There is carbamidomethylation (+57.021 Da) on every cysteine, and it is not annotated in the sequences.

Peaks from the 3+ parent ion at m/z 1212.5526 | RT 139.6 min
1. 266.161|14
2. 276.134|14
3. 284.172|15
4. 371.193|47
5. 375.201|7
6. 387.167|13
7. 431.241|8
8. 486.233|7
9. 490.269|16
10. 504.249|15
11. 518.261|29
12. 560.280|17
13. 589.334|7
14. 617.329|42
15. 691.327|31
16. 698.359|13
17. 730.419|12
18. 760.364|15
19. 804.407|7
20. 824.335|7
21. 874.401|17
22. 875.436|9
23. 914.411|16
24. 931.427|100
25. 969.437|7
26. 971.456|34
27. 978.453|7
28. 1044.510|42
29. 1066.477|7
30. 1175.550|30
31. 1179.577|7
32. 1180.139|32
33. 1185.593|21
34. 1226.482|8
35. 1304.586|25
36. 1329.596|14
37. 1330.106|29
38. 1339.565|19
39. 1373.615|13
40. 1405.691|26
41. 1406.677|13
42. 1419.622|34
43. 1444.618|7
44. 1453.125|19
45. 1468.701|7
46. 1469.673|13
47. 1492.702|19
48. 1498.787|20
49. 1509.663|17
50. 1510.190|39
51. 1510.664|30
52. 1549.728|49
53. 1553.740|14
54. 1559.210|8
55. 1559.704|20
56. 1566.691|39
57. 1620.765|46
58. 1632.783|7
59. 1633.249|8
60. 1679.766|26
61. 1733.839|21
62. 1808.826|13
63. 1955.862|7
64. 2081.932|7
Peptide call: IEQFVICSPHDNISWEIFDEMIGNAEEFHK isolated at M+1 [0.85]; other [0.15]
Molecular formula: C163H236N40O51S2; Theoretical neutral mass: 3633.6545 Da; Intensity explained: 59%; Cleavages seen: 19 of 29; Source protein: serine--tRNA ligase (NEMVEDRAFT_v1g239510, A7RN37); Organism: Nematostella vectensis
Interpreted peaks:
- 266.161: y2-H2O
- 276.134: QF internal
- 284.172: y2
- 371.193: b3
- 375.201: QFV internal
- 431.241: y3
- 490.269: a4
- 504.249: EQFV internal
- 518.261: b4
- 560.280: y4
- 589.334: a5
- 617.329: b5
- 730.419: b6
- 760.364: y6
- 874.401: y7
- 914.411: y8-NH3
- 931.427: y8
- 969.437: b16-H2O²⁺
- 978.453: b16²⁺
- 1044.510: y9
- 1175.550: y10
- 1304.586: y11
- 1329.596: y22²⁺
- 1330.106: y22²⁺+i
- 1419.622: y12
- 1444.618: y24-NH3²⁺
- 1453.125: y24²⁺
- 1509.663: y25²⁺
- 1553.740: b13
- 1559.210: y26²⁺
- 1559.704: y26²⁺+i
- 1566.691: y13
- 1679.766: y14
- 1808.826: y15
- 2081.932: y17

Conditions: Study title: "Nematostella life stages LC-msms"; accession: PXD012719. Biological source: Nematostella vectensis. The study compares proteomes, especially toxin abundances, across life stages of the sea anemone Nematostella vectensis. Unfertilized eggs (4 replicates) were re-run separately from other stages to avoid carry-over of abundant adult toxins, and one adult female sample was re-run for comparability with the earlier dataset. Proteolysis: trypsin. Setup: Q Exactive, HCD.